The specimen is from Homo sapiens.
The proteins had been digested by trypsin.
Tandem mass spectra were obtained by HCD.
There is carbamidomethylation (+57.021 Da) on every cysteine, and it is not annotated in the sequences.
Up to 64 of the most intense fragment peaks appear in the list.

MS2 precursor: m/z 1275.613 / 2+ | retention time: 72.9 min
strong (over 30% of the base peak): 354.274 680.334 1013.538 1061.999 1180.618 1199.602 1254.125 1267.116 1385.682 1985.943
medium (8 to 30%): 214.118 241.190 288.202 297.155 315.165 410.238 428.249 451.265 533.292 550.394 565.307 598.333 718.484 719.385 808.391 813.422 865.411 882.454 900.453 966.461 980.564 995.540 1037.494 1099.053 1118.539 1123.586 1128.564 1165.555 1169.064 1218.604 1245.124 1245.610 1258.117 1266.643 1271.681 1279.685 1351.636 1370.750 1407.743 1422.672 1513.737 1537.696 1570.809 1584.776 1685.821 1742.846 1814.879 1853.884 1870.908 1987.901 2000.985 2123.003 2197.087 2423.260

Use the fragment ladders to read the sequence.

The precursor sits at m/z 1275.613 with charge 2+, so the neutral mass is 2549.211 Da.

y series, C-terminal end first, starting from the mass of water plus a proton (19.018):
y2 288.202: +269.184 = possibly L/I + R
y3 451.265: +163.063 = Y
y4 598.333: +147.068 = F
y6 813.422: +215.089 = possibly N + T, or Q + S
y7 900.453: +87.031 = S
y8 1013.538: +113.085 = L/I
y9 1128.564: +115.026 = D
y10 1199.602: +71.038 = A
y11 1385.682: +186.080 = W
y12 1513.737: +128.055 = Q
y13 1584.776: +71.039 = A
y14 1685.821: +101.045 = T
y15 1742.846: +57.025 = G
y16 1870.908: +128.062 = Q
y17 1985.943: +115.035 = D
y18 2123.003: +137.060 = H
Difference between MH+ and the last y ion: 427.22 = a gap (residues unknown)

b series, N-terminal residue first, counted from a proton (1.007):
b2 214.118: +213.111 = possibly G + R, or N + V
b3 315.165: +101.047 = T
b4 428.249: +113.084 = L/I
b5 565.307: +137.058 = H
b6 680.334: +115.027 = D
b7 808.391: +128.057 = Q
b8 865.411: +57.020 = G
b9 966.461: +101.050 = T
b10 1037.494: +71.033 = A
b11 1165.555: +128.061 = Q
b12 1351.636: +186.081 = W
b13 1422.672: +71.036 = A
b14 1537.696: +115.024 = D

These singly charged ions give only part of the sequence: <213.111>TLHDQGTAQWADLS<215.089>FY<269.184>. Each L may be isoleucine.

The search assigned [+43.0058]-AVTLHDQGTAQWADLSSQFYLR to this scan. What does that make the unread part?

[+43.0058]-AV weighs 213.111, for the gap of 213.111.
SQ weighs 215.091, for the gap of 215.089.
LR weighs 269.185, for the gap of 269.184.
The peptide's calculated mass is 2549.230 Da.

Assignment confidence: 0.99
Fragment matches:
1267.116	precursor-NH3++
1013.538	y(8)
1061.999	y(18)++
1985.943	y(17)
1385.682	y(11)
680.334	b(6)
1199.602	y(10)
410.238	b(4)-H2O
900.453	y(7)
297.155	b(3)-H2O
1742.846	y(15)
565.307	b(5)
1128.564	y(9)
808.391	b(7)
1169.064	y(20)++
315.165	b(3)
2123.003	y(18)
1870.908	y(16)
1584.776	y(13)
1513.737	y(12)
1165.555	b(11)
1218.604	y(21)++
813.422	y(6)
1537.696	b(14)
1118.539	y(19)++
451.265	y(3)
598.333	y(4)
1351.636	b(12)
1037.494	b(10)
214.118	b(2)
1685.821	y(14)
966.461	b(9)
865.411	b(8)
288.202	y(2)
1422.672	b(13)
428.249	b(4)
1853.884	y(16)-NH3